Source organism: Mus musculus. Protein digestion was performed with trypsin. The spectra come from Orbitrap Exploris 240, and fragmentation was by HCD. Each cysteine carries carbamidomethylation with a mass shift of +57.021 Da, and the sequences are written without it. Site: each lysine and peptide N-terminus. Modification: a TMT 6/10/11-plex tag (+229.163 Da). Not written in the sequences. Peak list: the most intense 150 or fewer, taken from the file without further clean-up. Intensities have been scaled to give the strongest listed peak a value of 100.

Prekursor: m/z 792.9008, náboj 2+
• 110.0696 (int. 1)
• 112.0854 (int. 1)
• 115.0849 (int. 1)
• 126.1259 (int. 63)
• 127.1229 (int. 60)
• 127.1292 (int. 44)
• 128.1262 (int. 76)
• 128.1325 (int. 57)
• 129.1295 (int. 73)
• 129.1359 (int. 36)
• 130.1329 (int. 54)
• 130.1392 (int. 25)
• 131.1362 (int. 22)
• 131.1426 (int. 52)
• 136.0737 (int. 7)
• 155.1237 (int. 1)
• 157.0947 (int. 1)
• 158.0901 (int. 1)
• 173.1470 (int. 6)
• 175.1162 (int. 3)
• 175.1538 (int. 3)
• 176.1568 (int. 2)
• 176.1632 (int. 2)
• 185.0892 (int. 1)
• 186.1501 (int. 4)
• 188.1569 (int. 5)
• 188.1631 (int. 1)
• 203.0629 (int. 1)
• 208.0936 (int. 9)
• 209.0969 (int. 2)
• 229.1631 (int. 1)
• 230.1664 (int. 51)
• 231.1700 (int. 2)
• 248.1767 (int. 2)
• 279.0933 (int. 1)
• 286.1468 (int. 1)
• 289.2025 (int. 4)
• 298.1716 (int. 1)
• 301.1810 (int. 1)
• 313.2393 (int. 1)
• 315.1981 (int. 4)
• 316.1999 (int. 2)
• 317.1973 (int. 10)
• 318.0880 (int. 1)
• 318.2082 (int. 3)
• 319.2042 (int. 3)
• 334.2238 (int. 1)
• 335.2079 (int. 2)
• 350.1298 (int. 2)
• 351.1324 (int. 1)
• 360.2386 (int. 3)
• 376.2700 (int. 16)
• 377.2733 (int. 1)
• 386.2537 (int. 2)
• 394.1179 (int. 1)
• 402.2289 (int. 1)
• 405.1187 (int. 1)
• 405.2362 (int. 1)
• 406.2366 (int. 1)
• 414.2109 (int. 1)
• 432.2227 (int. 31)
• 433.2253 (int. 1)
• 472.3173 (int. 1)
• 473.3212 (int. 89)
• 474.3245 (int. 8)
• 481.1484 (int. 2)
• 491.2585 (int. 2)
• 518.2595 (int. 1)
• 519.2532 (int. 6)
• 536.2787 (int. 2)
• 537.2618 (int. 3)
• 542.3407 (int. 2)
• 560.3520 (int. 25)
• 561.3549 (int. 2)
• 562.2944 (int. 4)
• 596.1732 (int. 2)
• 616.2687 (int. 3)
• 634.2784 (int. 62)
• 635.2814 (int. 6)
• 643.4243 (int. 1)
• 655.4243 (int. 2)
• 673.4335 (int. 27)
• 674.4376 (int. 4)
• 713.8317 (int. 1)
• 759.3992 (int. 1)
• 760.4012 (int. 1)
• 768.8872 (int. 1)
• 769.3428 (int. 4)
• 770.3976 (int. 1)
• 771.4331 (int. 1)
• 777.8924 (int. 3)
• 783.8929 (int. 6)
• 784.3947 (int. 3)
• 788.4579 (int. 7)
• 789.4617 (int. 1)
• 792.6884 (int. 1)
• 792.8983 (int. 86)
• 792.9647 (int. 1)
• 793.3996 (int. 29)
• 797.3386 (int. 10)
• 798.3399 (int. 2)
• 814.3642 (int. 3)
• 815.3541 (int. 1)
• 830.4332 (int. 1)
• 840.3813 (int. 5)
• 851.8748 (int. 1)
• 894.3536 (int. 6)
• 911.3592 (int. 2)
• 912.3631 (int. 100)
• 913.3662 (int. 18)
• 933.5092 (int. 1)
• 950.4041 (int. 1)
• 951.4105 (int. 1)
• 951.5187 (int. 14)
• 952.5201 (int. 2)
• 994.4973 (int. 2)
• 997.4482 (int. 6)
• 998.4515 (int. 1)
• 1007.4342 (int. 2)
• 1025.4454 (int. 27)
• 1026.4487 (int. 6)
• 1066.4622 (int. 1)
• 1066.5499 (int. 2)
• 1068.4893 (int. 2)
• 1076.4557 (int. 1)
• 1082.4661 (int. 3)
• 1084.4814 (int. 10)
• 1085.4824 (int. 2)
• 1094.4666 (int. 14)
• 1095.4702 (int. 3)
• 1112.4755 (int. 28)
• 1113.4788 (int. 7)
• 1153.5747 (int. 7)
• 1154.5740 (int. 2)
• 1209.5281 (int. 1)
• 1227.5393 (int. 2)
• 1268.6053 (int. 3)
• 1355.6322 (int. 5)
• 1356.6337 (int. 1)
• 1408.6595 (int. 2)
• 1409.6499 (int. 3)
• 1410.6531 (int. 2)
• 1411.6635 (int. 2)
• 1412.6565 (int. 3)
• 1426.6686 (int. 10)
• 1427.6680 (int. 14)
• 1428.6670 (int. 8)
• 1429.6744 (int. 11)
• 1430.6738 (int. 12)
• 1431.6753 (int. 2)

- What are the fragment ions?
  - y1 +K, 376.2700
- y2 +P, 473.3212
- y3 +S, 560.3520
- y4 +L, 673.4335
- y5 +D, 788.4579
- y6 +Y, 951.5187
- y7 +D, 1066.5499
- y8 +S, 1153.5747
- y9 +D, 1268.6053
- b1 +S, 317.1973
- b2 +D, 432.2227
- b3 +S, 519.2532
- b4 +D, 634.2784
- b5 +Y, 797.3386
- b6 +D, 912.3631
- b7 +L, 1025.4454
- b8 +S, 1112.4755
- b9 +P, 1209.5281
- y3-H2O, 542.3407
- y4-H2O, 655.4243
- y5-NH3, 771.4331
- y6-H2O, 933.5092
- b2-H2O, 414.2109
- b4-H2O, 616.2687
- b6-H2O, 894.3536
- b7-H2O, 1007.4342
- b8-H2O, 1094.4666
- a1, 289.2025
- a3, 491.2585
- a5, 769.3428
- a7, 997.4482
- a8, 1084.4814
- precursor-H2O^2, 783.8929
- precursor^2, 792.8983
- int. SP-CO, 157.0947
- int. SP, 185.0892
- int. DS, 203.0629
- int. DY, 279.0933
- int. LSP, 298.1716
- int. DSD, 318.0880
- int. DYD, 394.1179
- int. DSDY, 481.1484
- Imm-Y, 136.0737
- whole tag, 230.1664
- tag reporter, 126.1259
- tag reporter, 127.1229
- tag reporter, 127.1292
- tag reporter, 128.1262
- tag reporter, 128.1325
- tag reporter, 129.1295
- tag reporter, 129.1359
- tag reporter, 130.1329
- tag reporter, 130.1392
- tag reporter, 131.1362
- tag reporter, 131.1426
- whole tag iso1, 231.1700
- y1 iso1, 377.2733
- b2 iso1, 433.2253
- y2 iso1, 474.3245
- y3 iso1, 561.3549
- b4 iso1, 635.2814
- y4 iso1, 674.4376
- precursor-H2O^2 iso1, 784.3947
- y5 iso1, 789.4617
- precursor^2 iso1, 793.3996
- b5 iso1, 798.3399
- b6 iso1, 913.3662
- y6 iso1, 952.5201
- a7 iso1, 998.4515
- b7 iso1, 1026.4487
- a8 iso1, 1085.4824
- b8-H2O iso1, 1095.4702
- b8 iso1, 1113.4788
- y8 iso1, 1154.5740

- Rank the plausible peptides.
  SDSDYDLSPK (0.99)

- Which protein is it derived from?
  3',5'-cyclic-AMP phosphodiesterase 4D (Pde4d, Q01063), residues 134 to 143 (not unique: other genes encoding it, 1).

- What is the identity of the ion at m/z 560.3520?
  The peak at m/z 560.3520 belongs to y3, i.e. the last 3 residues (SPK), charge 1+.

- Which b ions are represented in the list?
  b1, b2, b3, b4, b5, b6, b7, b8 and b9.